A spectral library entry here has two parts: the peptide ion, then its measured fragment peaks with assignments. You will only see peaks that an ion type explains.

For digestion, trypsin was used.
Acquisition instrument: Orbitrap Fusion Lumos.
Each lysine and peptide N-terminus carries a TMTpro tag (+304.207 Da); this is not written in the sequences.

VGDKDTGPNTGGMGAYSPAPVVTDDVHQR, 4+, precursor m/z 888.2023
-----
136.076 [334] imm Y
169.133 [248] int(PV-CO)
185.092 [86] int(SP)
197.128 [260] int(PV)
251.102 [61] int(YS)
256.129 [89] int(TGP)
296.197 [120] int(PVV)
303.177 [75] y2
365.218 [53] int(PAPV)
404.283 [138] b1
440.235 [128] y3
485.240 [113] y8^2
539.304 [319] y4
562.335 [305] b5^2
576.333 [151] b3
583.301 [514] y10^2
612.858 [303] b6^2
641.370 [472] b7^2
654.331 [316] y5
746.917 [336] b9^2
769.356 [180] y6
788.438 [97] b10-H2O^2
797.441 [192] b10^2
825.950 [219] b11^2
845.953 [120] b12-NH3^2
854.462 [792] b12^2
870.405 [591] y7
919.981 [212] b13^2
920.484 [336] b13^2 iso1
948.493 [380] b14^2
948.994 [580] b14^2 iso1
969.473 [617] y8
984.011 [650] b15^2
984.513 [935] b15^2 iso1
1065.545 [151] b16^2
1066.046 [254] b16^2 iso1
1068.543 [161] y9
1100.053 [145] b17-H2O^2
1100.554 [251] b17-NH3^2
1109.059 [157] b17^2
1109.560 [267] b17^2 iso1
1165.595 [1000] y10
1236.635 [168] y11
1281.728 [52] b7
1333.686 [615] y12
1334.687 [646] y12 iso1
1420.718 [149] y13
1421.719 [200] y13 iso1
1583.780 [49] y14
1584.779 [77] y14 iso1
-----
Confidence in the match: 0.99